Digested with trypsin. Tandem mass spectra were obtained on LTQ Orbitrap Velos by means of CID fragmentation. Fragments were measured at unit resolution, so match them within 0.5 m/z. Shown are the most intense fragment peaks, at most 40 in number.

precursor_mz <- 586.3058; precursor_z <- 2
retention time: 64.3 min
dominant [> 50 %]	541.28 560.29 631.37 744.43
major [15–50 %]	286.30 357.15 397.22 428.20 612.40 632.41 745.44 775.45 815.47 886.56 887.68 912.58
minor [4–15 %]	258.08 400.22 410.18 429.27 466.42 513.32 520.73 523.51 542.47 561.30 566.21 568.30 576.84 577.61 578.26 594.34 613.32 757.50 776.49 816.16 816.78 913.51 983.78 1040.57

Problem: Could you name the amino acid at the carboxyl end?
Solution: That is leucine or isoleucine (L/I).

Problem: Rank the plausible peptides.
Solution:
1. DGLAALAYHAGL: 99%

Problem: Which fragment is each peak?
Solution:
258.08,a3+
286.30,b3+
357.15,b4+
397.22,y4+
400.22,a5+
410.18,b5-H2O+
428.20,b5+
429.27,b5+ isotope
513.32,a6+
541.28,b6+
542.47,b6+ isotope
560.29,y5+
561.30,y5+ isotope
577.61,p-H2O++
578.26,p-NH3++
594.34,b7-H2O+
612.40,b7+
613.32,b7+ isotope
631.37,y6+
632.41,y6+ isotope
744.43,y7+
745.44,y7+ isotope
757.50,b8-H2O+
775.45,b8+
776.49,b8+ isotope
815.47,y8+
886.56,y9+
887.68,y9+ isotope
912.58,b9+
913.51,b9+ isotope
1040.57,b11+